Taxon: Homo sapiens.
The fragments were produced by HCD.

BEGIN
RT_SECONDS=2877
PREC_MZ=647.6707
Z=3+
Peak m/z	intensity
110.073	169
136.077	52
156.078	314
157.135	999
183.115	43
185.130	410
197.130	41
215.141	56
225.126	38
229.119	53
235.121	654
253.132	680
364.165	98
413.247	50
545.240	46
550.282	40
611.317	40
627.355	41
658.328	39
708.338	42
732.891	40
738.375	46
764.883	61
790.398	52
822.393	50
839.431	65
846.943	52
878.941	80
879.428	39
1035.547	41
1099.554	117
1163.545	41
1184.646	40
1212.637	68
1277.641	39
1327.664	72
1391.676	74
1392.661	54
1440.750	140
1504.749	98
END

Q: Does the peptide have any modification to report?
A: Yes, it carries oxidation on M11.

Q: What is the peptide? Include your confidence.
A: AILDIERPDLM(ox)IYEPH, probability 0.99

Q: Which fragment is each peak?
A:
- 157.135: a_2
- 253.132: y_2
- 235.121: y_2-H2O
- 185.130: b_2
- 156.078: y_1
- 110.073: H immonium
- 364.165: y_3-H2O
- 878.941: y_14²⁺
- 764.883: y_12²⁺
- 229.119: internal-LD
- 790.398: y_13-CH4SO²⁺
- 846.943: y_14-CH4SO²⁺
- 136.077: Y immonium
- 822.393: y_13²⁺
- 413.247: b_4
- 545.240: y_4
- 708.338: y_11²⁺
- 658.328: y_5

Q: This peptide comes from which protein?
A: Dematin (DMTN, Q08495), residues 52 to 67.

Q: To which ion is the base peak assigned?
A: m/z 157.135 is due to a_2, that is, the first 2 residues (AI), charge 1+, minus CO.

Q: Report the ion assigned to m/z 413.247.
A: Identity of m/z 413.247: b_4 - the first 4 residues (AILD), charge 1+.

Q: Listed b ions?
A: b2 and b4.